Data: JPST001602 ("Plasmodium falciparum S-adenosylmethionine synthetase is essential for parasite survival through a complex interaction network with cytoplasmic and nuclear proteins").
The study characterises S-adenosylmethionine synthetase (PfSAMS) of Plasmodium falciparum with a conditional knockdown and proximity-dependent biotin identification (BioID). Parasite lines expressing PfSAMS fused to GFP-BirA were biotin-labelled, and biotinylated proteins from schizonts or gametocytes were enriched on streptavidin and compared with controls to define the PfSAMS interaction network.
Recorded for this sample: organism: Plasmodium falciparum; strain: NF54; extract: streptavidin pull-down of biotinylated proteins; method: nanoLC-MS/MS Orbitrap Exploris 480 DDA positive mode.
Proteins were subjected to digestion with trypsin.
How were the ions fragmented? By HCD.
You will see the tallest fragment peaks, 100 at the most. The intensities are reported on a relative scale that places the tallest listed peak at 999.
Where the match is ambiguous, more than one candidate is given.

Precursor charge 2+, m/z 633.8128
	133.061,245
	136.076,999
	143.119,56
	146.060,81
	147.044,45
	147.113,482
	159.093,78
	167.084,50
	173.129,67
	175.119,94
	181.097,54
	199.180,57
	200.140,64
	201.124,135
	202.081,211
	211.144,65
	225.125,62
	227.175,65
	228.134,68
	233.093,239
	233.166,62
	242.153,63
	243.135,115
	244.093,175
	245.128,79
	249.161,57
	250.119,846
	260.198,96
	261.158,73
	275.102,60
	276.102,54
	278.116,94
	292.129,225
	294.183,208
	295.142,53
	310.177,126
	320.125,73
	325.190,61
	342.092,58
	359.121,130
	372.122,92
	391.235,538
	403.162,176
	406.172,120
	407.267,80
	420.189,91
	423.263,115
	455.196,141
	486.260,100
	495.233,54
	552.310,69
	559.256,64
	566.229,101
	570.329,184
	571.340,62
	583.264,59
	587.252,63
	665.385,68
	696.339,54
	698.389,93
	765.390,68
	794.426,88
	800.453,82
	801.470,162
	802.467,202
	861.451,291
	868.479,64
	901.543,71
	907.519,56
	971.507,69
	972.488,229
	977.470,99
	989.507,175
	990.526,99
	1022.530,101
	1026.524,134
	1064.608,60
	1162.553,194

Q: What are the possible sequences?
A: NYQYQYLFK
Assignment confidence: 99%

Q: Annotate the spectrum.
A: {"147.11": "y1", "294.18": "y2", "407.27": "y3", "570.33": "y4", "698.39": "y5", "861.45": "y6", "989.51": "y7", "278.12": "b2", "406.17": "b3", "972.49": "y7-NH3", "250.12": "a2", "420.19": "internal-QYQ", "455.20": "internal-YQY", "136.08": "immonium Y"}
Probable second peptide in the scan: DQDLEIELYK, 2+, precursor 633.32. Ions: b2 244.09, y2 310.18, b3 359.12, y3 423.26, y5 665.39, y6 794.43, y7 907.52